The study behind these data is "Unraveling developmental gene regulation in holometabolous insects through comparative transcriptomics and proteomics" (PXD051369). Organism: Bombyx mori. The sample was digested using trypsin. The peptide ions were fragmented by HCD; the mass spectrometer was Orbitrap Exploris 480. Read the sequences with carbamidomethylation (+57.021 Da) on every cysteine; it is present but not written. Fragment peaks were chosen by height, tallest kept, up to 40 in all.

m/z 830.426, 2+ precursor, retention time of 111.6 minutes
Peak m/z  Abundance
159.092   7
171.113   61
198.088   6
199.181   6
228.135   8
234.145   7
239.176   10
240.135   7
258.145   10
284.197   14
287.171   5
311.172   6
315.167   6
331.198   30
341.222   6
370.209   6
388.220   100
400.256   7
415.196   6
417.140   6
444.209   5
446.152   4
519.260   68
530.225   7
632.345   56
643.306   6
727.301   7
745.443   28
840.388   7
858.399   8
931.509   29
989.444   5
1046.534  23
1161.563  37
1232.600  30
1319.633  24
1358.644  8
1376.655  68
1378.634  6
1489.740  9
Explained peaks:
m/z 388.220: y4
m/z 1376.655: y13
m/z 519.260: y5
m/z 171.113: b2
m/z 632.345: y6
m/z 1161.563: y10
m/z 331.198: y3
m/z 1232.600: y11
m/z 931.509: y8
m/z 1319.633: y12
m/z 1046.534: y9
m/z 284.197: b3
m/z 258.145: int LGS
m/z 1489.740: y14
m/z 1358.644: y13-H2O
m/z 530.225: int DDWL
m/z 159.092: immonium W
m/z 234.145: y2
m/z 240.135: int LGS-H2O
m/z 341.222: b4
m/z 370.209: y4-H2O
m/z 417.140: int DDW
m/z 415.196: int DWL
Ranked matches:
#1 GLLGSADDWLLMGPSK (prob. 0.99)
PTMs: none | Chemical formula: C74H118N18O23S | Theoretical neutral mass: 1658.8338 Da | Protein: Egg-specific protein (693022, Q17219) | Position in protein: 241-256 | Species: Bombyx mori | Observed mass: 1658.837 Da | Order not shown by the fragments: G1-L2, W9-L10, S15-K16